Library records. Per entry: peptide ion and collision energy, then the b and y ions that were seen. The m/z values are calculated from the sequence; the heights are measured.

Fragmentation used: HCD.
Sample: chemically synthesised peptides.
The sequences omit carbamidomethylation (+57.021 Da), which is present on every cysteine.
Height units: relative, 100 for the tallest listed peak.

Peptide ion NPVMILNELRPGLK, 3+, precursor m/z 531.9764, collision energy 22
212.103	12	b2
311.171	21	b3
342.232	6	y6^2
442.212	6	b4
463.775	9	y8^2
520.317	58	y9^2
576.859	52	y10^2
642.379	100	y11^2
691.913	48	y12^2
740.439	12	y13^2

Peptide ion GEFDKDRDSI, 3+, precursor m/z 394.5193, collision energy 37
132.102	32	y1
187.071	36	b2
219.134	17	y2
367.196	18	y6^2
424.709	14	y7^2
490.262	39	y4
605.289	100	y5
733.384	89	y6
848.411	81	y7

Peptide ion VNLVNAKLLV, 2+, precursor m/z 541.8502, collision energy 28
118.086	15	y1
214.119	100	b2
231.170	15	y2
327.203	59	b3
472.349	11	y4
543.386	11	y5
657.429	59	y6
739.446	7	b7
756.498	48	y7
852.530	37	b8
965.614	11	b9
983.625	11	y9

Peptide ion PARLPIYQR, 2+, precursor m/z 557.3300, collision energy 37
169.097	16	b2
175.119	85	y1
219.645	1	b4^2
268.171	13	b5^2
303.178	5	y2
324.713	6	b6^2
325.198	39	b3
338.692	3	y5^2
406.245	3	b7^2
438.282	13	b4
466.241	9	y3
470.274	3	b8^2
473.285	13	y7^2
508.804	10	y8^2
535.335	5	b5
579.325	7	y4
648.419	46	b6
676.378	100	y5
789.462	45	y6
811.482	29	b7
939.541	17	b8

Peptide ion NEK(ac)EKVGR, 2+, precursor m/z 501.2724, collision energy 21
232.140	67	y2
244.093	22	b2
331.209	44	y3
379.730	100	y6^2
414.198	50	b3
444.251	79	y7^2
459.304	44	y4
543.241	37	b4
588.346	72	y5
758.452	77	y6
770.404	45	b6

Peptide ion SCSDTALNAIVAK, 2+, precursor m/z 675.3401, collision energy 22
147.113	7	y1
218.150	22	y2
248.070	83	b2
317.218	24	y3
335.102	12	b3
430.302	10	y4
450.129	17	b4
501.340	7	y5
551.177	13	b5
551.809	2	y11^2
615.382	25	y6
622.214	14	b6
631.824	12	y12^2
728.466	37	y7
735.298	9	b7
799.504	33	y8
849.341	3	b8
900.551	26	y9
920.378	6	b9
1015.578	23	y10
1033.462	8	b10
1102.610	100	y11
1132.530	7	b11
1203.567	3	b12

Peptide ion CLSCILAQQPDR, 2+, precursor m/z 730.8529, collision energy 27
175.119	14	y1
274.122	51	b2
361.154	39	b3
387.199	60	y3
470.764	2	y8^2
515.257	35	y4
521.185	16	b4
550.779	2	y9^2
594.296	2	y10^2
634.269	19	b5
643.316	38	y5
714.353	91	y6
747.353	9	b6
818.390	8	b7
827.437	100	y7
940.521	35	y8
946.448	5	b8
1074.507	5	b9
1100.552	31	y9
1187.584	94	y10
1300.668	2	y11

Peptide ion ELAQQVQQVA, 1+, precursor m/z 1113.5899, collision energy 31
189.123	19	y2
243.134	21	b2
442.230	46	b4
570.288	88	b5
669.357	100	b6
797.415	43	b7
925.474	42	b8

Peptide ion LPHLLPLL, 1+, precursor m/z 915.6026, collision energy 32
211.144	12	b2
245.186	2	y2
342.239	13	y3
348.203	70	b3
455.323	11	y4
461.287	100	b4
574.371	55	b5
671.424	5	b6
705.466	6	y6
784.508	3	b7
802.519	4	y7

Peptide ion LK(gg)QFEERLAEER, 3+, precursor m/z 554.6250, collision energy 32
175.119	6	y1
304.162	14	y2
356.229	4	b2
387.217	3	y6^2
433.204	1	y3
451.738	14	y7^2
484.288	2	b3
504.241	3	y4
516.259	6	y8^2
523.275	1	b7^2
589.794	28	y9^2
617.325	4	y5
653.823	100	y10^2
679.857	2	b10^2
774.892	51	y11^2

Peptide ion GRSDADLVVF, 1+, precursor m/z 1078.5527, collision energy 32
214.130	6	b2
265.155	1	y2
301.162	3	b3
416.189	38	b4
487.226	5	b5
602.253	100	b6
715.337	11	b7
814.405	16	b8
913.474	15	b9

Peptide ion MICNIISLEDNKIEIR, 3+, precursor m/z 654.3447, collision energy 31
175.119	17	y1
245.132	32	b2
288.203	34	y2
386.737	4	y6^2
405.162	13	b3
417.246	21	y3
444.251	5	y7^2
508.772	9	y8^2
519.205	8	b4
530.330	21	y4
565.314	19	y9^2
608.830	70	y10^2
658.425	6	y5
665.372	83	y11^2
721.914	23	y12^2
745.374	2	b6
772.468	21	y6
778.936	40	y13^2
858.951	100	y14^2
887.495	27	y7
915.493	13	y15^2
1016.537	38	y8
1129.621	24	y9
1216.653	88	y10
1329.737	43	y11
1442.821	7	y12

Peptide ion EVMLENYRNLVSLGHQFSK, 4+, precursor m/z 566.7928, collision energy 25
147.113	5	y1
229.118	14	b2
323.669	4	y5^2
352.180	5	y6^2
360.159	4	b3
381.213	2	y3
452.238	12	y8^2
462.593	2	y12^3
501.772	9	y9^2
509.272	2	y4
516.948	5	y13^3
518.250	4	b8^2
554.962	26	y14^3
597.976	100	y15^3
635.671	95	y16^3
646.331	4	y5
679.351	72	y17^3
703.352	16	y6
712.374	2	y18^3
816.436	5	y7
831.939	5	y14^2
896.460	11	y15^2
903.468	27	y8
953.003	4	y16^2
1002.537	6	y9
1035.493	2	b8

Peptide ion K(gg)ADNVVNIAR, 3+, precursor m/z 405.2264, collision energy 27
175.119	11	y1
246.156	7	y2
314.182	4	b2
359.240	10	y3
429.209	4	b3
473.283	100	y4
543.252	30	b4
572.352	27	y5
642.321	57	b5
671.420	1	y6
741.389	3	b6
855.432	1	b7